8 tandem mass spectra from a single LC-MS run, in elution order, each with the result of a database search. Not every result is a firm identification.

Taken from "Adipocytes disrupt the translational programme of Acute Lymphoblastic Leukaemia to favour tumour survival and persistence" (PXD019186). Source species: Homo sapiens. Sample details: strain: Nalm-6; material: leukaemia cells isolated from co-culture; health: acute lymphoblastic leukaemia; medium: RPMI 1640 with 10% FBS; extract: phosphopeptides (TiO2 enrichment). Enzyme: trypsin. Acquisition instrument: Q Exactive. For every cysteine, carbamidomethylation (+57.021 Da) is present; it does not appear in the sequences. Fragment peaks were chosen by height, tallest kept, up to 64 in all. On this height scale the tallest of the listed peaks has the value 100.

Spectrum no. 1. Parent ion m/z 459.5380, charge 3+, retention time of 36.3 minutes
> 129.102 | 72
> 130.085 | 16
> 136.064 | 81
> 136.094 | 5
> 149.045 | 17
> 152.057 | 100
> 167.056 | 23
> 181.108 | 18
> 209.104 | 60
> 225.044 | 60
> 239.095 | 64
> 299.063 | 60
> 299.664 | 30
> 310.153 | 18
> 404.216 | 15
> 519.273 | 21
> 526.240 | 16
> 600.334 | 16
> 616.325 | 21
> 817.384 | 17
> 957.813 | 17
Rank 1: AHTFS(+79.97)HPPSSTK
Confidence: fairly high, 85%
Matched intensity: 38% | Bonds covered: 4 of 11 | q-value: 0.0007
Assigned peaks: 129.102 [y1-H2O] | 130.085 [y1-NH3] | 181.108 [a2] | 209.104 [b2] | 299.664 [y6-H2O++] | 310.153 [b3] | 404.216 [y4-H2O] | 519.273 [y5] | 526.240 [b5-H3PO4] | 616.325 [y6]

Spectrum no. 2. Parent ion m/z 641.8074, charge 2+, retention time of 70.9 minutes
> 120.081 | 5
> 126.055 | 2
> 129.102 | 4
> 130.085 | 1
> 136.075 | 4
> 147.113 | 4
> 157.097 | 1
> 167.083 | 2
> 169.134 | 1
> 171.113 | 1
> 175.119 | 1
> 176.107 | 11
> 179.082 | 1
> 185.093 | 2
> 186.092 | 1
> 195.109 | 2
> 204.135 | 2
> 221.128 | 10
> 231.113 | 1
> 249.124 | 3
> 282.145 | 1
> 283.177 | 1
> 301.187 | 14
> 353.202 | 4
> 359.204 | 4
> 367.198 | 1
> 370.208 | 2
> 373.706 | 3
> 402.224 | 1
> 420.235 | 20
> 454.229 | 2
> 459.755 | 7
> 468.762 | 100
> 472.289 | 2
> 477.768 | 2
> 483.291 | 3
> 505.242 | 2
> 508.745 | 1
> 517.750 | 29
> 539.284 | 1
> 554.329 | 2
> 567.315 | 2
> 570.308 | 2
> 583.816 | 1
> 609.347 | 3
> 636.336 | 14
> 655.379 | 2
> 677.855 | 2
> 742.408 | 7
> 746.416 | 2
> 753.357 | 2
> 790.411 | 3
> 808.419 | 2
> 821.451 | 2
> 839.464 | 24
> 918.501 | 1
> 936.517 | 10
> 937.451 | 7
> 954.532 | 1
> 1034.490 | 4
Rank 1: FTPPSTALS(+79.97)PGK
Confidence: high, 99%
Matched intensity: 76% | Bonds covered: 6 of 11 | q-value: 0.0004
Assigned peaks: 120.081 [immonium F] | 129.102 [y1-H2O] | 130.085 [y1-NH3] | 147.113 [y1] | 157.097 [int. PS-CO] | 167.083 [int. PS-H2O] | 185.093 [int. PS] | 204.135 [y2] | 221.128 [a2] | 231.113 [b2-H2O] | 249.124 [b2] | 282.145 [int. PPS] | 283.177 [y3-H2O] | 301.187 [y3] | 370.208 [y4-H3PO4] | 420.235 [y9-H3PO4++] | 454.229 [int. PPSTA] | 468.762 [y10-H3PO4++] | 483.291 [y5-H3PO4] | 508.745 [y10-H2O++] | 517.750 [y10++] | 554.329 [y6-H3PO4] | 567.315 [int. PPSTAL] | 655.379 [y7-H3PO4] | 742.408 [y8-H3PO4] | 753.357 [y7] | 839.464 [y9-H3PO4] | 936.517 [y10-H3PO4] | 937.451 [y9] | 1034.490 [y10]

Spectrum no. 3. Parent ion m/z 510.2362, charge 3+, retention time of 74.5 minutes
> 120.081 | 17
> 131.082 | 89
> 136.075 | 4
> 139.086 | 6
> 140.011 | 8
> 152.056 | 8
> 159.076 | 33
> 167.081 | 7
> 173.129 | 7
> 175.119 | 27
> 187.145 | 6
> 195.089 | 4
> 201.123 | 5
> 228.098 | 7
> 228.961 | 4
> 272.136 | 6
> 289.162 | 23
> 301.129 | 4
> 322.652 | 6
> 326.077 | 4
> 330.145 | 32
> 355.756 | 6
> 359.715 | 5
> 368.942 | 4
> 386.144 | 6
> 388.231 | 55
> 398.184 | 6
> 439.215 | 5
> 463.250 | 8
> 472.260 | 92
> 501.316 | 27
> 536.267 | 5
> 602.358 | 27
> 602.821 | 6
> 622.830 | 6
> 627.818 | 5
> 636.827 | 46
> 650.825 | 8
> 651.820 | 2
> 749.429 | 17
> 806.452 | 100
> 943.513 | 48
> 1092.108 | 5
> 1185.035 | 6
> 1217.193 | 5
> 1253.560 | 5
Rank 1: SAS(+79.97)PYHGFTIVNR
Confidence: high, 99%
Matched intensity: 79% | Bonds covered: 10 of 12 | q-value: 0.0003
Assigned peaks: 120.081 [immonium F] | 131.082 [a2] | 136.075 [immonium Y] | 159.076 [b2] | 175.119 [y1] | 195.089 [int. HG] | 228.098 [b3-H3PO4] | 272.136 [y2-NH3] | 289.162 [y2] | 301.129 [int. YH] | 326.077 [b3] | 388.231 [y3] | 398.184 [int. PYH] | 463.250 [y8-H2O++] | 472.260 [y8++] | 501.316 [y4] | 602.358 [y5] | 636.827 [y11-H3PO4++] | 749.429 [y6] | 806.452 [y7] | 943.513 [y8]

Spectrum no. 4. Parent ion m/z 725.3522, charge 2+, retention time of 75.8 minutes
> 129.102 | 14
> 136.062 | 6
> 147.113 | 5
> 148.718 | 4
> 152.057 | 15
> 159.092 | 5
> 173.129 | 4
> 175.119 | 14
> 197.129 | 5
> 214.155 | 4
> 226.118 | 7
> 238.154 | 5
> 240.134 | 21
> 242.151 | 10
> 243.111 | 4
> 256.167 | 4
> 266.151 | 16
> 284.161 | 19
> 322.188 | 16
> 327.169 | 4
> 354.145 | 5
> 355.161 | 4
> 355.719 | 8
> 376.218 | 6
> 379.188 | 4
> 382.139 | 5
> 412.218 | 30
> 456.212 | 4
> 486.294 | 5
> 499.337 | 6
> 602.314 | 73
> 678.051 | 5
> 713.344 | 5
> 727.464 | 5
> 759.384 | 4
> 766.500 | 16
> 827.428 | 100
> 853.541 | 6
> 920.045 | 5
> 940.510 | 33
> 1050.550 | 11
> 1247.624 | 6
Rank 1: S(+79.97)TLQLPQPEGATK
Confidence: low, 50%
Alternative assignments: ST(+79.97)LQLPQPEGATK, low, 50%
The fragments leave the site open.
Assigned peaks, assuming the first: 129.102 [y1-H2O] | 147.113 [y1] | 214.155 [int. LQ-CO] | 226.118 [int. PQ] | 242.151 [int. LQ] | 284.161 [b3-H3PO4] | 354.145 [a3] | 355.161 [int. QPE] | 376.218 [y4] | 382.139 [b3] | 412.218 [b4-H3PO4] | 456.212 [int. PEGAT] | 602.314 [y6] | 713.344 [y7-NH3] | 827.428 [y8] | 940.510 [y9] | 1050.550 [y10-H2O]

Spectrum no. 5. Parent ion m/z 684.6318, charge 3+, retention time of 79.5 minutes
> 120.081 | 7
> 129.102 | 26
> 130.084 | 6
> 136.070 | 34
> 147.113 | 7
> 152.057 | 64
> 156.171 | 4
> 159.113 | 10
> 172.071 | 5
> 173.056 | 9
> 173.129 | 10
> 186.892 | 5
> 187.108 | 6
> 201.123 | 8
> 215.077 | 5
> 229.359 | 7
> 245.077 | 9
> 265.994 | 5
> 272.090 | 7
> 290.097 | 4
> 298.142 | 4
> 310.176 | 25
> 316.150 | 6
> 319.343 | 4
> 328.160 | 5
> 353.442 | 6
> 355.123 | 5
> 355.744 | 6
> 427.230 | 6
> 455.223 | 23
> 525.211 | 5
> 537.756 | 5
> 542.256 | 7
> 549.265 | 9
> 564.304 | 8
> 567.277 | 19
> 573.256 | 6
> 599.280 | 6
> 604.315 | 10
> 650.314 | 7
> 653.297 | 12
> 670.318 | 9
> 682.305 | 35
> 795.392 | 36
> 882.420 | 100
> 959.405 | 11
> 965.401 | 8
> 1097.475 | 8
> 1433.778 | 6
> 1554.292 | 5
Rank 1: TGS(+79.97)NISGASSDISLDEQYK
Confidence: low, 40%
Alternative assignments: T(+79.97)GSNISGASSDISLDEQYK, very low, 30%; TGSNISGASS(+79.97)DISLDEQYK, very low, 20%; TGSNIS(+79.97)GASSDISLDEQYK, very low, 5%
The fragments leave the site open.
Assigned peaks, assuming the first: 129.102 [y1-H2O] | 130.084 [y1-NH3] | 147.113 [y1] | 173.129 [int. IS-CO] | 201.123 [int. IS] | 245.077 [int. DE] | 272.090 [int. SSD-H2O] | 290.097 [int. SSD] | 298.142 [int. SDI-H2O] | 310.176 [y2] | 316.150 [int. SDI] | 455.223 [b5-H3PO4] | 542.256 [b6-H3PO4] | 549.265 [y4-H2O] | 567.277 [y4] | 599.280 [y10++] | 670.318 [b8-H3PO4] | 682.305 [y5] | 795.392 [y6] | 882.420 [y7] | 959.405 [b11-H3PO4]

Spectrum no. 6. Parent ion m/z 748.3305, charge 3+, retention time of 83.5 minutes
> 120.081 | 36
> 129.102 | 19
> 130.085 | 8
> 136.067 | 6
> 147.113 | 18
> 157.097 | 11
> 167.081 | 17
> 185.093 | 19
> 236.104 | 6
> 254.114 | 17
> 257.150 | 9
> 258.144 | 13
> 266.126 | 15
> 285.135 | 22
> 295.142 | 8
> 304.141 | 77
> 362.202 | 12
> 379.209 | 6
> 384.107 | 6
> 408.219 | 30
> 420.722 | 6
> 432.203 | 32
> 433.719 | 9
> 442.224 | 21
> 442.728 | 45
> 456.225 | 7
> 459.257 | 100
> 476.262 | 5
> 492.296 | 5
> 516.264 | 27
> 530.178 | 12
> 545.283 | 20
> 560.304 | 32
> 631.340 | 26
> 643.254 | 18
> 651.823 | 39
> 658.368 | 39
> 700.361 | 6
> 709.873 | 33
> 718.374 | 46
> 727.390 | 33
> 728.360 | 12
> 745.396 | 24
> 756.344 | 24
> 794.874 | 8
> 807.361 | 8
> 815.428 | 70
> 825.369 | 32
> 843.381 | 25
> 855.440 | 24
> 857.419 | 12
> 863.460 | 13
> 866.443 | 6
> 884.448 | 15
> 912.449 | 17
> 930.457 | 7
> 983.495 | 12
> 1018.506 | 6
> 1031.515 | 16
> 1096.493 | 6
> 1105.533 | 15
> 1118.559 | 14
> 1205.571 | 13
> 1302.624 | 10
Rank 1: S(+79.97)PHQLLSPSSFS(+79.97)PSATPSQK
Confidence: high, 99%
Matched intensity: 78% | Bonds covered: 11 of 19
Assigned peaks: 120.081 [immonium F] | 129.102 [y1-H2O] | 130.085 [y1-NH3] | 147.113 [y1] | 157.097 [int. SP-CO] | 167.081 [b2-H3PO4] | 185.093 [int. SP] | 258.144 [y2-NH3] | 266.126 [int. HQ] | 304.141 [b3-H3PO4] | 362.202 [y3] | 379.209 [int. HQL] | 384.107 [b3-H2O] | 408.219 [y8++] | 432.203 [b4-H3PO4] | 442.224 [y4-NH3] | 442.728 [y9-H3PO4++] | 459.257 [y4] | 476.262 [int. PHQL] | 492.296 [int. HQLL] | 516.264 [y10-H3PO4++] | 530.178 [b4] | 545.283 [b5-H3PO4] | 560.304 [y5] | 631.340 [y6] | 643.254 [b5] | 651.823 [y13-H3PO4++] | 658.368 [b6-H3PO4] | 700.361 [y7-H2O] | 718.374 [y7] | 745.396 [b7-H3PO4] | 756.344 [b6] | 815.428 [y8] | 825.369 [b7-H2O] | 843.381 [b7] | 857.419 [y16++] | 884.448 [y9-H3PO4] | 1031.515 [y10-H3PO4] | 1096.493 [b10-H2O] | 1118.559 [y11-H3PO4] | 1205.571 [y12-H3PO4] | 1302.624 [y13-H3PO4]

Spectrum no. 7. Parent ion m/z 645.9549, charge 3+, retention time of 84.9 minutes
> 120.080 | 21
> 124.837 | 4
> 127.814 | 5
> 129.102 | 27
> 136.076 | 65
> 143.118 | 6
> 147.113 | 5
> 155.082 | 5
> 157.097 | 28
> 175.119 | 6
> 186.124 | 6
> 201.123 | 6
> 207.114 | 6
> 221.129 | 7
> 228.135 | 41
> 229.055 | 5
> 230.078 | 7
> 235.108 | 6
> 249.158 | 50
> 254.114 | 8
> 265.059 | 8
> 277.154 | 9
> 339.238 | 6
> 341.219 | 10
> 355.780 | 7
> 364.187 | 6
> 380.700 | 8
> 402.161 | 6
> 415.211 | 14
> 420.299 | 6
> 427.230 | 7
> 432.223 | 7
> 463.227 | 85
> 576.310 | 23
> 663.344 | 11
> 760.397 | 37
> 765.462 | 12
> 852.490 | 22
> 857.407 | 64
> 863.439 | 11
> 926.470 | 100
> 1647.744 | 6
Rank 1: IYSFTDNAPS(+79.97)PSIGGSSR
Confidence: high, 99%
Matched intensity: 66% | Bonds covered: 7 of 17
Assigned peaks: 120.080 [immonium F] | 136.076 [immonium Y] | 175.119 [y1] | 201.123 [int. SI] | 207.114 [int. SF-CO] | 228.135 [int. IGG] | 230.078 [int. DN] | 235.108 [int. SF] | 249.158 [a2] | 265.059 [int. PS(+79.97)] | 277.154 [b2] | 364.187 [b3] | 380.700 [y8++] | 402.161 [int. TDNA] | 415.211 [y9-H3PO4++] | 463.227 [y5] | 576.310 [y6] | 663.344 [y7] | 760.397 [y8] | 926.470 [y10-H3PO4]

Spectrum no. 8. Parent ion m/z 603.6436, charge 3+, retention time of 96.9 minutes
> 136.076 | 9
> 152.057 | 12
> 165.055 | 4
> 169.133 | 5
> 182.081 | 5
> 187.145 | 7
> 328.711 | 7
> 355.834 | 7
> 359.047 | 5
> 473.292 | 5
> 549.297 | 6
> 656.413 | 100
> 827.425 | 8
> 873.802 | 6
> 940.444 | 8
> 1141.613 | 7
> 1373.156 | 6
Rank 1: TLSADAS(+79.97)VNTLPVVVSR
Confidence: very low, 20%
Alternative assignments: TLS(+79.97)ADASVNTLPVVVSR, very low, 15%; T(+79.97)LSADASVNTLPVVVSR, very low, 15%; TLSADASVNT(+79.97)LPVVVSR, very low, 10%
The fragments leave the site open.
Assigned peaks, assuming the first: 187.145 [a2] | 328.711 [y6++] | 656.413 [y6]